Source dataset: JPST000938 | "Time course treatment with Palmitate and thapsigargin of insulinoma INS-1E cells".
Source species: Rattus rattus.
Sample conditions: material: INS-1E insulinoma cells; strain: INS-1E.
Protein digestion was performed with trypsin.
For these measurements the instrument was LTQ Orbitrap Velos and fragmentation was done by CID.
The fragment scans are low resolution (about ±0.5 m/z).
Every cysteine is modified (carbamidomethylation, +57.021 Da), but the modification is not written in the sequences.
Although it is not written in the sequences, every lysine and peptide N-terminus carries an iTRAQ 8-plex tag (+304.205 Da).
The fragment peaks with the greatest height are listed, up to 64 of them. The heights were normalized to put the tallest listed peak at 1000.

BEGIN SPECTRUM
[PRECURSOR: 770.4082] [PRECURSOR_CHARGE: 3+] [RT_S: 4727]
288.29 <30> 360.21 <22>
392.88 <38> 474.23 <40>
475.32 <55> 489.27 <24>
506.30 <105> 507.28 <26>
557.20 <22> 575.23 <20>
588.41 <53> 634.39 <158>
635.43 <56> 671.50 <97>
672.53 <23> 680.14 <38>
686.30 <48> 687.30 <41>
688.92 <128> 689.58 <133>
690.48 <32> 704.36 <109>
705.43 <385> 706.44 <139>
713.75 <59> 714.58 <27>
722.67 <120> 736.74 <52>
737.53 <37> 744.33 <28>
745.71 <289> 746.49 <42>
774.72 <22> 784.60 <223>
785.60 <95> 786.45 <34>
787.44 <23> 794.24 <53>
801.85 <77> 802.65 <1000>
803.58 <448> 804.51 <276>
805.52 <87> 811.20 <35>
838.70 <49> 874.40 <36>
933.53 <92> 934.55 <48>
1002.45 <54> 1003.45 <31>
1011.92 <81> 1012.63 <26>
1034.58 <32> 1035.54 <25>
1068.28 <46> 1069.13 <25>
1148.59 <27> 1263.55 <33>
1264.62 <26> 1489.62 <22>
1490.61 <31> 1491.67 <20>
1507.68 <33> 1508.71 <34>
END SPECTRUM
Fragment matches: y2 +LR at 288.29; y3 +W[Dioxidation] at 506.30; y4 +Q at 634.39; y5 +A at 705.43; y6 +V at 804.51; y7 +E at 933.53; y8 +T at 1034.58; y9 +N at 1148.59; y10 +D at 1263.55; y12 +PM[Oxidation] at 1507.68; b2 +GL at 475.32; b3 +L at 588.41; b4 +T at 689.58; b5 +I at 802.65; b10 2+ at 688.92; b13 2+ +EVA at 838.70; b15 2+ +QW[Dioxidation] at 1011.92; b16 2+ +L at 1068.28; y3-NH3 at 489.27; b4-H2O at 671.50; b5-H2O at 784.60; y12-H2O 2+ or y12-NH3 2+ at 745.71; y3 13C at 507.28; y4 13C at 635.43; b4-H2O 13C at 672.53; b4 13C at 690.48; y5 13C at 706.44; b5-H2O 13C at 785.60; b5 13C at 803.58; y6 13C at 805.52; y7 13C at 934.55; y8 13C at 1035.54; y10 13C at 1264.62; y12 13C at 1508.71
Call: GLLTIPM[Oxidation]DNTEVAQW[Dioxidation]LR (70%) / GLLTIP[Oxidation]MDNTEVAQW[Dioxidation]LR (20%)
The site of the modification is ambiguous.
Protein: Golgi brefeldin A resistant guanine nucleotide exchange factor 1 (Gbf1, F1M8X9)
Position in protein: 726-742
Precursor neutral mass: 2308.203 Da